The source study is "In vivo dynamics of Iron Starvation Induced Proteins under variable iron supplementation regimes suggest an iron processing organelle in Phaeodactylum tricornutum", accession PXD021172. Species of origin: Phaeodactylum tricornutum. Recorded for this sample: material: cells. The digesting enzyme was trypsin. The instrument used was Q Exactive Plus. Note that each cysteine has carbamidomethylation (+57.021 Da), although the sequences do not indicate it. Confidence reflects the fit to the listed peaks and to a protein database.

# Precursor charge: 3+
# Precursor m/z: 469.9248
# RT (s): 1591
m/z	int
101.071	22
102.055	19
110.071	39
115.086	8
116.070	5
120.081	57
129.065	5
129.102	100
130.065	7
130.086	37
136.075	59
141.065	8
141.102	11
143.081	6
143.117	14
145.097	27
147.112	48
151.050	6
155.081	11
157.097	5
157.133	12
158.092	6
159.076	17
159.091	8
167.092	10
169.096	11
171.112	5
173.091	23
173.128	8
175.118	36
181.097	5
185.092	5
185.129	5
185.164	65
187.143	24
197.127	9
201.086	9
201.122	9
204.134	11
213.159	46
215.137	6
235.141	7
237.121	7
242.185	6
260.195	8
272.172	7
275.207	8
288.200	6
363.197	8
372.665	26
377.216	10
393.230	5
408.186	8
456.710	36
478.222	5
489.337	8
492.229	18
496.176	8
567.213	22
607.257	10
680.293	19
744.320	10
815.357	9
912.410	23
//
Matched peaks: 175.12 y1 | 363.20 y3 | 478.22 y4 | 607.26 y5 | 744.32 y6 | 372.67 y6++ | 815.36 y7 | 408.19 y7++ | 912.41 y8 | 456.71 y8++ | 492.23 y9++ | 213.16 b2 | 158.09 y1-NH3 | 185.16 a2 | 102.06 imm(E) | 110.07 imm(H)
Top candidate: VLVLAPAHEDTSR
Confidence in the match: firm
Close rivals: none close
Modified residues: none | Theoretical neutral mass: 1406.7518 Da | Precursor mass error: +0.6 ppm | Intensity explained: 33% | Bonds covered: 9 of 12 | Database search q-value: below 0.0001 | Order not fixed by the main ion series: V1-L2, V3-L4, T11-S12